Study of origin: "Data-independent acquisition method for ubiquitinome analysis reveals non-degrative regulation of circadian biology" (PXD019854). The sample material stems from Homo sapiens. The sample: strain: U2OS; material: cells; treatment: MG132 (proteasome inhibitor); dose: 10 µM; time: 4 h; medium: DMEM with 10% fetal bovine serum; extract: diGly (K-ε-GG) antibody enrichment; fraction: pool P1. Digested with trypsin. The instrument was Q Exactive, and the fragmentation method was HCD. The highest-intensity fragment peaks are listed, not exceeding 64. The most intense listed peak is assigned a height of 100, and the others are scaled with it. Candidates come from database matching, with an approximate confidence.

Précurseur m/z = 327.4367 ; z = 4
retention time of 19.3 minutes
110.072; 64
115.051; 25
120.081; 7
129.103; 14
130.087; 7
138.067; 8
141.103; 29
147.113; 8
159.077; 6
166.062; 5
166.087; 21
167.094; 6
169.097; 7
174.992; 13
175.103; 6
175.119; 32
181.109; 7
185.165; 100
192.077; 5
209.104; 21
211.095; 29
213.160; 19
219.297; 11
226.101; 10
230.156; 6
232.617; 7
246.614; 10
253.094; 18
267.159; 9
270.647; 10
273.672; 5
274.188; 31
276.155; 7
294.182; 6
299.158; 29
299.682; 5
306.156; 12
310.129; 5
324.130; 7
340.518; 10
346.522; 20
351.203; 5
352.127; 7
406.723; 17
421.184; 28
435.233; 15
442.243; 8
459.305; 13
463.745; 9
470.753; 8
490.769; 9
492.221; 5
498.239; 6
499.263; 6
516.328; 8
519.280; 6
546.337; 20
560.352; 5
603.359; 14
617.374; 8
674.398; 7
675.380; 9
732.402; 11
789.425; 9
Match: VLPAHDASK[GG]VR
Conf.: 99%
Modified residues: a diglycine remnant of ubiquitin on K9
Chemical formula: C56H95N19O17
Monoisotopic mass: 1305.7153 Da
Precursor mass error: +1.8 ppm
Share of listed intensity explained: 39%
Backbone bonds with an ion: 9 of 10
Order not fixed by the main ion series: V1-L2
Matched peaks: 110.072: immonium H, 175.119: y1+, 185.165: a2+, 213.160: b2+, 274.188: y2+, 306.156: int PAH, 324.130: int AHD, 421.184: int PAHD, 463.745: y7++, 492.221: int PAHDA, 499.263: y8++, 516.328: y3+, 603.359: y4+, 674.398: y5+, 789.425: y6+